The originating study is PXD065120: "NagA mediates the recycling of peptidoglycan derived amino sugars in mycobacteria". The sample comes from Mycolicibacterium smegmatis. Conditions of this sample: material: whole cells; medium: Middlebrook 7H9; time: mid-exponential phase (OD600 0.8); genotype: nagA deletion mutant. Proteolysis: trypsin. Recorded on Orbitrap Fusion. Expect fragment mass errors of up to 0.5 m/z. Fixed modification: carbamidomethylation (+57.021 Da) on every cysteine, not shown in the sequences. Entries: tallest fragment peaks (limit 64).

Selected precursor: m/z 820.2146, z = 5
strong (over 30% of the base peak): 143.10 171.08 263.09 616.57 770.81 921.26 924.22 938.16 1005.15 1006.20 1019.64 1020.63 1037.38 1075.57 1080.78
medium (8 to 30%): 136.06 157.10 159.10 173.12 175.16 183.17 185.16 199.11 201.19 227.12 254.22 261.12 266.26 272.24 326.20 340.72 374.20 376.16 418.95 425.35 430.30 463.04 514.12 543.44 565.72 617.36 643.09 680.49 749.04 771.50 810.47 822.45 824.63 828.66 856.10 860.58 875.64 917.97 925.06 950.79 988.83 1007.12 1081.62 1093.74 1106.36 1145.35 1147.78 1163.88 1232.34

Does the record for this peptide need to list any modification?
Yes - oxidation on M5.

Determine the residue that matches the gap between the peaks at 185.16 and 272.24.
The peaks are 87.08 apart, matching serine (S) with residue mass 87.03.

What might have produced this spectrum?
LASLM(+15.99)DIDPIYVWTHDSIGLGEDGPTHQPIEHLAALR
P(correct): 99%
Other candidates: n/a

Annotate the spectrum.
y1	175.16
y4	430.30
y5	543.44
y6	680.49
y9	1019.64
y10	1147.78
y11++	643.09
y17++	921.26
y19++	1006.20
y21++	1106.36
y22++	1163.88
y23++	1232.34
y26+++	950.79
y27+++	1005.15
b2	185.16
b3	272.24
b8	875.64
b3-H2O	254.22
a2 or y1-H2O	157.10
imm. Y	136.06
imm. W	159.10
y9 iso1	1020.63